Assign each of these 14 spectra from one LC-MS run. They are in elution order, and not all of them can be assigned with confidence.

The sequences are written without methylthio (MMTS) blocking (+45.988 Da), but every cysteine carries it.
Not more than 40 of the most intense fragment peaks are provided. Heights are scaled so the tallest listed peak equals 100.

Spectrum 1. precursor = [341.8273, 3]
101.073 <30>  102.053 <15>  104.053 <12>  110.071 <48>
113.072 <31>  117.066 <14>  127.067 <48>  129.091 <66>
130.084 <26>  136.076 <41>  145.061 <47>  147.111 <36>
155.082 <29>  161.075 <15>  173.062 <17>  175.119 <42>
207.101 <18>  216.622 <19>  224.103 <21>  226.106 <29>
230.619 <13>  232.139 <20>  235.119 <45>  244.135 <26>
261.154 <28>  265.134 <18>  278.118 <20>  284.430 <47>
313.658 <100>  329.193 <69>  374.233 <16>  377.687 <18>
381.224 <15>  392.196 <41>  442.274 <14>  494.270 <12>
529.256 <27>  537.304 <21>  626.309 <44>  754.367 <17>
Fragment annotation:
y1 +K	147.11
y3 +GG	261.15
y4 +M	392.20
y5 +H	529.26
y5²⁺	265.13
y6 +P	626.31
y6²⁺	313.66
y8 +GA	754.37
y8²⁺	377.69
y1-NH3	130.08
a2	145.06
M immonium	104.05
H immonium	110.07
Leading candidate: DGPGAPHMGGK - very high
Matched intensity: 38%
Bonds covered: 6 of 10
Taxon: Gallus gallus
Cleavage: one end was not made by the enzyme

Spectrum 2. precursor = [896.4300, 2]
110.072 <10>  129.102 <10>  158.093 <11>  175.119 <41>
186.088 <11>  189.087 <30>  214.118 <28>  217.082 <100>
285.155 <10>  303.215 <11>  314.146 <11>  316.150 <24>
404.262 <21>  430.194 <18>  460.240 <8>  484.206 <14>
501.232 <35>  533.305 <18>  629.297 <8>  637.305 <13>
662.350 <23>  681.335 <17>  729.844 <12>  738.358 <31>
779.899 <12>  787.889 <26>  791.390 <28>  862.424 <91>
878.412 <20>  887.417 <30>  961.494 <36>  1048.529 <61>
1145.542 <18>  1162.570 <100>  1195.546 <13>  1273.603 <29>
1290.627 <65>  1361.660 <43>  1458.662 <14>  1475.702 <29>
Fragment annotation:
y1 +R	175.12
y2 +K	303.22
y3 +T	404.26
y4 +E	533.31
y5 +E	662.35
y6 +E	791.39
y7 +A	862.42
y8 +V	961.49
y9 +S	1048.53
y10 +N	1162.57
y11 +Q	1290.63
y12 +A	1361.66
y12²⁺	681.34
y13 +N	1475.70
y13²⁺	738.36
y14²⁺ +V	787.89
b2 +SE	217.08
b3 +V	316.15
b4 +N	430.19
b5 +A	501.23
b6 +Q	629.30
y1-NH3	158.09
y10-NH3	1145.54
y11-NH3	1273.60
y11-NH3²⁺	637.31
y13-NH3²⁺	729.84
b5-NH3	484.21
a2	189.09
precursor-NH3²⁺	887.42
internal-NA	186.09
internal-VN	214.12
internal-VNA	285.16
internal-NAQ	314.15
Leading candidate: SEVNAQNSVAEEETKR with an M+1 precursor - very high
Matched intensity: 92%
Bonds covered: 14 of 15
Taxon: Gallus gallus

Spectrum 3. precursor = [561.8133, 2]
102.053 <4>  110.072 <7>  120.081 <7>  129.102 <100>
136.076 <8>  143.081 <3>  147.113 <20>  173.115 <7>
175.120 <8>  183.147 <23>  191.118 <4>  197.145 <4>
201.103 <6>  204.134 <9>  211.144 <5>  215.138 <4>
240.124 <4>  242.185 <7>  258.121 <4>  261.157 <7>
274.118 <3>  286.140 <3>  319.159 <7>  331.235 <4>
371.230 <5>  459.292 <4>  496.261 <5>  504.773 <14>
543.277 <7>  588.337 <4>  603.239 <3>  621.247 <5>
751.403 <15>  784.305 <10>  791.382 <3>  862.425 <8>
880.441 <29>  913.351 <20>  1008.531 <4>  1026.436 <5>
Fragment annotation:
y1 +K	147.11
y3 +AL	331.24
y4 +Q	459.29
y5 +E	588.34
y6 +Y	751.40
y7 +E	880.44
y8 +K	1008.53
y8²⁺	504.77
b2 +LK	242.19
b3 +E	371.23
b6 +YEQ	791.38
b7 +A	862.43
y1-H2O	129.10
y8-NH3²⁺	496.26
E immonium	102.05
Y immonium	136.08
Leading candidate: LKEYEQALK with an M+1 precursor - very high
Matched intensity: 59%
Bonds covered: 8 of 8
Taxon: Gallus gallus

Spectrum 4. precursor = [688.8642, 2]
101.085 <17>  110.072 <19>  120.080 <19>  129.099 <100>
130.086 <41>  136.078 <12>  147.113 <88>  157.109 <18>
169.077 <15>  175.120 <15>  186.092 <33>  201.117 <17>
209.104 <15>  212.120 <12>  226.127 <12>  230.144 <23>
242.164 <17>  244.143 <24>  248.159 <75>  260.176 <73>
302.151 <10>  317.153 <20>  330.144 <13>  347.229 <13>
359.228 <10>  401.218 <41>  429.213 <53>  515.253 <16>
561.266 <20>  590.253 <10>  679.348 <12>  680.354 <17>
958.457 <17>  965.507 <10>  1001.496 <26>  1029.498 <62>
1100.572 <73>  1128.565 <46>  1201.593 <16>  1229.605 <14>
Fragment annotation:
y1 +K	147.11
y2 +T	248.16
y3 +V	347.23
b5	590.25
b9	958.46
b10 +A	1029.50
b10²⁺	515.25
b11 +V	1128.57
b12 +T	1229.61
y1-NH3	130.09
a10	1001.50
a11	1100.57
Leading candidate: GQCVRPLTGAVTK with an M+1 precursor - high
Matched intensity: 42%
Bonds covered: 5 of 12
Taxon: Gallus gallus

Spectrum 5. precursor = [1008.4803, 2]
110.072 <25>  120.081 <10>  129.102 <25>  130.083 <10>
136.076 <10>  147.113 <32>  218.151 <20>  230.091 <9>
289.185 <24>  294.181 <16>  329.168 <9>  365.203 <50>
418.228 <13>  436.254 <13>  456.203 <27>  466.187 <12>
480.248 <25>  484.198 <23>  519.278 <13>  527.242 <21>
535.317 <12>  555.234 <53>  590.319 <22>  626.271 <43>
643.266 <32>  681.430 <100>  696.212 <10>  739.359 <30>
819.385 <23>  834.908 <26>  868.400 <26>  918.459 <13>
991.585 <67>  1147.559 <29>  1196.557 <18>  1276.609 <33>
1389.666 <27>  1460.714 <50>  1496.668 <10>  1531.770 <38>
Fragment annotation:
y1 +K	147.11
y2 +A	218.15
y3 +A	289.19
y4 +E	418.23
y5 +T	519.28
y6 +A	590.32
y8 +ND	819.39
y9 +V	918.46
y11 +TQ	1147.56
y12 +E	1276.61
y13 +L	1389.67
y14 +A	1460.71
y15 +A	1531.77
y16²⁺ +H	834.91
b5	484.20
b6 +A	555.23
b7 +A	626.27
b8 +L	739.36
b9 +E	868.40
b12 +TQV	1196.56
b15 +NDA	1496.67
y1-H2O	129.10
b5-H2O	466.19
a5	456.20
a6	527.24
H immonium	110.07
Leading candidate: GMASHAALETQVNDATEAAK with an M+1 precursor - very high
Matched intensity: 64%
Bonds covered: 14 of 19
Taxon: Gallus gallus

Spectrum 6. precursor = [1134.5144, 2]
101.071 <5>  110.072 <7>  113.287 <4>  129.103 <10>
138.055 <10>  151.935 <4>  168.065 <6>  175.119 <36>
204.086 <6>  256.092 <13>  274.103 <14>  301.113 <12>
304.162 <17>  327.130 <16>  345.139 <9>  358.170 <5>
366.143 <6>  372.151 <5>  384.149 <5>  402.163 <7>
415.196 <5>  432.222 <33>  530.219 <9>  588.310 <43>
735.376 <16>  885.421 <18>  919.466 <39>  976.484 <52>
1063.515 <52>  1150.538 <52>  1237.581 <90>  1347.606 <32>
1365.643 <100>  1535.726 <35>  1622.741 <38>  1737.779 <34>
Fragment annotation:
y1 +R	175.12
y2 +E	304.16
y3 +Q	432.22
y5 +GV	588.31
y6 +F	735.38
y8 +PS	919.47
y9 +G	976.48
y10 +S	1063.52
y11 +S	1150.54
y12 +S	1237.58
y13 +Q	1365.64
y15 +GI	1535.73
y17 +DS	1737.78
b3 +GDT	274.10
b4 +A	345.14
b5 +G	402.16
b6 +Q	530.22
y3-NH3	415.20
y13-H2O	1347.61
b3-H2O	256.09
b4-H2O	327.13
b5-H2O	384.15
internal-GQD	301.11
internal-TAGQ	358.17
internal-AGQD	372.15
Q immonium	101.07
Leading candidate: GDTAGQDSGIQSSSGPSFGVQER with an M+1 precursor - very high
Matched intensity: 87%
Bonds covered: 16 of 22
Taxon: Gallus gallus

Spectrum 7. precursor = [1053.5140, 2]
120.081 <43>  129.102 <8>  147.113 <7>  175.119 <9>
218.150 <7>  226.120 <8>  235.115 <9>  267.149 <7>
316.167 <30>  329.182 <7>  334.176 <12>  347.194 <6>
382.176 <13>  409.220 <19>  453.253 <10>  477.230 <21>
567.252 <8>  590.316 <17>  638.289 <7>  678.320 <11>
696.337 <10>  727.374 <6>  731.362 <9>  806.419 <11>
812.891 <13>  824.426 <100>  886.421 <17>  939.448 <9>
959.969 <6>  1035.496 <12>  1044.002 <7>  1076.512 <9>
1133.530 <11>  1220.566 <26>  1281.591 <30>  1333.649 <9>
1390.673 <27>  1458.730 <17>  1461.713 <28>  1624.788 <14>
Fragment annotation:
y1 +K	147.11
y5	477.23
y6 +L	590.32
y7 +H	727.37
y8 +P	824.43
y9 +D	939.45
y10 +H	1076.51
y11 +G	1133.53
y12 +S	1220.57
y13 +L	1333.65
y14 +G	1390.67
y15 +A	1461.71
y15²⁺	731.36
y16²⁺ +Y	812.89
y17²⁺ +F	886.42
b3 +VSF	334.18
b12	1281.59
y1-H2O	129.10
y8-H2O	806.42
b3-H2O	316.17
precursor-H2O²⁺	1044.00
internal-AGLS	329.18
internal-SFF	382.18
F immonium	120.08
Leading candidate: VSFFYAGLSGHDPHLGSADK with an M+1 precursor - very high
Matched intensity: 75%
Bonds covered: 14 of 19
Taxon: Gallus gallus

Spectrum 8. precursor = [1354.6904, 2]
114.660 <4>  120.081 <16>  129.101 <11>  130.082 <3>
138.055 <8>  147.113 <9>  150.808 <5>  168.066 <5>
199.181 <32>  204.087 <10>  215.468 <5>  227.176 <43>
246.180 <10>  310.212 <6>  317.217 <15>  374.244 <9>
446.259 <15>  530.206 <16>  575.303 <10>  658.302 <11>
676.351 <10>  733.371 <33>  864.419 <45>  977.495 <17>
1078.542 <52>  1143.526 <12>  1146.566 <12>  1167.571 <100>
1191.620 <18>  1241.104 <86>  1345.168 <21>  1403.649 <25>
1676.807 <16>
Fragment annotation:
y1 +K	147.11
y2 +V	246.18
y3 +A	317.22
y4 +E	446.26
y5 +E	575.30
y6 +T	676.35
y7 +G	733.37
y8 +M	864.42
y9 +I	977.50
y10 +T	1078.54
y11 +I	1191.62
y21²⁺	1167.57
y22²⁺ +F	1241.10
b2 +II	227.18
b3 +F	374.24
b10	1146.57
y1-H2O	129.10
a2	199.18
internal-PTSED	530.21
internal-PTSEDK	658.30
F immonium	120.08
Leading candidate: IIFPTSEDKDQELITIMGTEEAVK with an M+1 precursor - very high
Matched intensity: 83%
Bonds covered: 14 of 23
Taxon: Gallus gallus

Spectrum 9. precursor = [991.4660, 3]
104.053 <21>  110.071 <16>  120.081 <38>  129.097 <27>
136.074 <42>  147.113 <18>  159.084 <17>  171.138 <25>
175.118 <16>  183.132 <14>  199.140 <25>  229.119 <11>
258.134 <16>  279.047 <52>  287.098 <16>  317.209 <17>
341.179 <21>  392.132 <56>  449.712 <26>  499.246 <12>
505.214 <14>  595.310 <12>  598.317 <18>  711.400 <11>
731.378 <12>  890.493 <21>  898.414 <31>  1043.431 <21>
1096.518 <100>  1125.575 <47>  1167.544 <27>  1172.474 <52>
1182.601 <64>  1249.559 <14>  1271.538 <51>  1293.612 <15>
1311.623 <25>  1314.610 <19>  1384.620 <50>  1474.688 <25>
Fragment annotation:
y1 +R	175.12
y8	898.41
y8²⁺	449.71
y10 +PT	1096.52
y11 +A	1167.54
y12 +F	1314.61
y22²⁺	1249.56
b4-H2O	341.18
M immonium	104.05
H immonium	110.07
F immonium	120.08
Y immonium	136.07
Leading candidate: TGVTLSQLDEETYSMFAPTPSAMHEAR with an M+3 precursor - low

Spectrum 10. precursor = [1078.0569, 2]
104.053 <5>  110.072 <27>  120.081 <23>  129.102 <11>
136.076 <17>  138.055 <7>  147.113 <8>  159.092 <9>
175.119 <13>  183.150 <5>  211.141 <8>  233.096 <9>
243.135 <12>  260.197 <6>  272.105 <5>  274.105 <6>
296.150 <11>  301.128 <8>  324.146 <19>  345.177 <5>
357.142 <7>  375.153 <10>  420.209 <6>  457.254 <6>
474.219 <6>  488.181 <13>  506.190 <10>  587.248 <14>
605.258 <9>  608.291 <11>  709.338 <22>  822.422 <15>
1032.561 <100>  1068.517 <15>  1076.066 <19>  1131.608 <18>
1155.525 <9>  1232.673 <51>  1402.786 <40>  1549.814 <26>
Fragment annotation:
y1 +K	147.11
y4 +TGD	420.21
y6 +ST	608.29
y7 +T	709.34
y8 +I	822.42
y10 +PL	1032.56
y12 +TV	1232.67
y14 +GI	1402.79
b2 +MT	233.10
b5 +GTD	506.19
b6 +V	605.26
y1-H2O	129.10
b3-H2O	272.11
b5-H2O	488.18
b6-H2O	587.25
internal-GTD	274.11
internal-TGTD	375.15
M immonium	104.05
F immonium	120.08
Leading candidate: MTGTDVFGITVPLITSTTGDK with an M+1 precursor - very high
Matched intensity: 59%
Bonds covered: 11 of 20
Taxon: Gallus gallus

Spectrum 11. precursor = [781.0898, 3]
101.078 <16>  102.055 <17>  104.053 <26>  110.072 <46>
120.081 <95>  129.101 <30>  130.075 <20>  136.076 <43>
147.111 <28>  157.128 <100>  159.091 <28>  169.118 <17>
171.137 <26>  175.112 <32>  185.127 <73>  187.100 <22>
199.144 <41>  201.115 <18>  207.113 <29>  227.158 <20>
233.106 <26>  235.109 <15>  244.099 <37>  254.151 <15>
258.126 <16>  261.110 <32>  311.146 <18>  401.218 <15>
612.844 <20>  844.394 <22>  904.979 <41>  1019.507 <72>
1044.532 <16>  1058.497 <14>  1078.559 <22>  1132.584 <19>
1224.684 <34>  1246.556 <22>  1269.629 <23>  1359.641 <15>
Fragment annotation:
y1 +K	147.11
y9	1019.51
y10 +L	1132.58
y11 +H	1269.63
y17²⁺	904.98
y20²⁺ +SFI	1078.56
b2 +AI	185.13
y1-H2O	129.10
b3-H2O	254.15
b4-H2O	401.22
E immonium	102.06
H immonium	110.07
F immonium	120.08
Leading candidate: AISFIGNGVVIHLPGLFEEAEK with an M+1 precursor - high
Matched intensity: 41%
Bonds covered: 6 of 21
Taxon: Gallus gallus

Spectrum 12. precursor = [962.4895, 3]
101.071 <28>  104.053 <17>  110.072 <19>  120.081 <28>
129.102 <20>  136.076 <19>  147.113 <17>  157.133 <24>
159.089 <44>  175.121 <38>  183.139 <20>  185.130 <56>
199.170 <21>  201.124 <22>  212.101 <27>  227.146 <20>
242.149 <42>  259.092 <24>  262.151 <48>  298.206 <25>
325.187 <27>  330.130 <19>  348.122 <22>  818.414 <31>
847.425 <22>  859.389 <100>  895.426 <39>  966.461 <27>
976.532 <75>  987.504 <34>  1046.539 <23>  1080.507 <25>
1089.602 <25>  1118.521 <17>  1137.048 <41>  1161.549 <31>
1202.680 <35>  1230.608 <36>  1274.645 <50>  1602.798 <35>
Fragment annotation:
y1 +R	175.12
y2 +S	262.15
y8	859.39
y9 +K	987.50
y10 +M	1118.52
y19²⁺	1080.51
y20²⁺ +I	1137.05
b2 +AL	185.13
a2	157.13
Q immonium	101.07
M immonium	104.05
W immonium	159.09
Leading candidate: ALIQWIEEITAQQELMKPGQAEDSR with an M+1 precursor - high
Matched intensity: 37%
Bonds covered: 8 of 24
Taxon: Gallus gallus

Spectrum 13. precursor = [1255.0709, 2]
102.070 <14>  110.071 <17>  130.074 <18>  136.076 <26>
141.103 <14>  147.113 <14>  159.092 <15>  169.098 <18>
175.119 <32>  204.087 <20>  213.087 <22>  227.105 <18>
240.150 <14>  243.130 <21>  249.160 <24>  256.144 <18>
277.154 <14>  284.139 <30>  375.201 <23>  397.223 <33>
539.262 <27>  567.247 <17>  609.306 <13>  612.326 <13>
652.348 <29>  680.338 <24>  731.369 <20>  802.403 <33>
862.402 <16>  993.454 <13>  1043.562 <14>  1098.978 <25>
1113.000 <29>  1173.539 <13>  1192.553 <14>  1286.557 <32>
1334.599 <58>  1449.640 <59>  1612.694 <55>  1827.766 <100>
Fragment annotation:
y1 +R	175.12
y3 +AE	375.20
y6 +QEV	731.37
y7 +A	802.40
y9 +QL	1043.56
y10 +C	1192.55
y12 +AA	1334.60
y13 +D	1449.64
y14 +Y	1612.69
y16 +SQ	1827.77
b2 +AP	169.10
b5 +DPW	567.25
b6 +L	680.34
b10	1173.54
a2	141.10
a5	539.26
a6	652.35
internal-PD	213.09
internal-PW-CO	256.14
internal-PW	284.14
internal-PWL	397.22
internal-PDPWL	609.31
Y immonium	136.08
W immonium	159.09
Leading candidate: APDPWLSQYDAACQLAQEVAER with an M+2 precursor - high
Matched intensity: 70%
Bonds covered: 12 of 21

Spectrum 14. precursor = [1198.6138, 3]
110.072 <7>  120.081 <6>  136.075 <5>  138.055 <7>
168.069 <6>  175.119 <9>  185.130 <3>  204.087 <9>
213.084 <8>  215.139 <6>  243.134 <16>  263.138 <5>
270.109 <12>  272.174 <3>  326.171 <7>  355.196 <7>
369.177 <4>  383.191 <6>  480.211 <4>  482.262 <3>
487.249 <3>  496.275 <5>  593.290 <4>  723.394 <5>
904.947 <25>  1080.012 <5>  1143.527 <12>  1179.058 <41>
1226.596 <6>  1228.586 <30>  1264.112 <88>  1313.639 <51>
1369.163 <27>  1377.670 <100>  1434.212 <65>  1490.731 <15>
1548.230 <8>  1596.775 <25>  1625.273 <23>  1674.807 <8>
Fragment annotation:
y1 +R	175.12
y14²⁺	904.95
y18²⁺	1143.53
y19²⁺ +A	1179.06
y20²⁺ +V	1228.59
y21²⁺ +A	1264.11
y22²⁺ +V	1313.64
y23²⁺ +Q	1377.67
y24²⁺ +I	1434.21
y27²⁺ +PDL	1596.78
b2 +LE	243.13
b5 +VGP	496.28
y23-NH3²⁺	1369.16
b6-H2O	593.29
a2	215.14
internal-GPD	270.11
internal-PDL	326.17
internal-VGPD	369.18
internal-EVGP	383.19
H immonium	110.07
F immonium	120.08
Y immonium	136.08
Leading candidate: LEVGPDLIQVAVAQYADTVRPEFYFNTHQNR with an M+3 precursor - high
Matched intensity: 81%
Bonds covered: 12 of 30
Taxon: Gallus gallus

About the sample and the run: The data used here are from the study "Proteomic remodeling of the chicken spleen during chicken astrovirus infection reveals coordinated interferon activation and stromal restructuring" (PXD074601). The sample analysed here came from Gallus gallus. Sample details: strain: specific-pathogen-free White Leghorn; material: spleen; time: 4 days post-infection. The protease used was trypsin. Measurements were performed with Q Exactive as the instrument.